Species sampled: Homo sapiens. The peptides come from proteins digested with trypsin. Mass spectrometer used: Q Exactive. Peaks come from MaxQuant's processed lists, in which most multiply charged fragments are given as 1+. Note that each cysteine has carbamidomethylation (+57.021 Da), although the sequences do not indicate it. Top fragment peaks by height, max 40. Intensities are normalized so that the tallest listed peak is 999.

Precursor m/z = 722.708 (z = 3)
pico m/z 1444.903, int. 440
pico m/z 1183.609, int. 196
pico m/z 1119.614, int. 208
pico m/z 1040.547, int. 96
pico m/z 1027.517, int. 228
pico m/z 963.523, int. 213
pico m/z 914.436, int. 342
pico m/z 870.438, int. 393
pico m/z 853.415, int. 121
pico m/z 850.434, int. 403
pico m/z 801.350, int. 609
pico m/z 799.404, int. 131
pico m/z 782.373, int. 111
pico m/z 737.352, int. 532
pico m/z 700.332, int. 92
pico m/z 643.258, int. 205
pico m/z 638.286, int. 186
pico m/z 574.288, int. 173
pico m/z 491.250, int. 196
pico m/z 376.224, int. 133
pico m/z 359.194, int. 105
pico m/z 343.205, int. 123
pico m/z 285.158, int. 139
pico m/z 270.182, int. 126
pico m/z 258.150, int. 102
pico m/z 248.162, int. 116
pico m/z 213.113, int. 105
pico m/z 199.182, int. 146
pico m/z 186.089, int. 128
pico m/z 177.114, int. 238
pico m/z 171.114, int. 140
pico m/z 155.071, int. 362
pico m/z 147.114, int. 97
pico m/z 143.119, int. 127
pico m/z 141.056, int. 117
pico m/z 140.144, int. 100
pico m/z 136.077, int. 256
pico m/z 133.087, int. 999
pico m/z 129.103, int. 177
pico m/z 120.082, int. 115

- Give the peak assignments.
  - 129.103: y1-H2O
- 136.077: Imm-Y
- 143.119: a2
- 147.114: y1
- 171.114: b2
- 186.089: internal AN
- 248.162: y2
- 270.182: internal IGV
- 285.158: b3
- 359.194: y3-NH3
- 376.224: y3
- 491.250: y4
- 574.288: y5-CH4SO
- 638.286: y5
- 737.352: y6-CH4SO
- 782.373: b8-NH3
- 799.404: b8
- 801.350: y6
- 850.434: y7-CH4SO
- 853.415: b9-NH3
- 870.438: b9
- 914.436: y7
- 963.523: y8-CH4SO
- 1027.517: y8
- 1040.547: b11
- 1119.614: y10-CH4SO
- 1183.609: y10

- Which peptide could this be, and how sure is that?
  VANAESLNAIGVLIYM[Oxidation]DQTK (confident, 99%)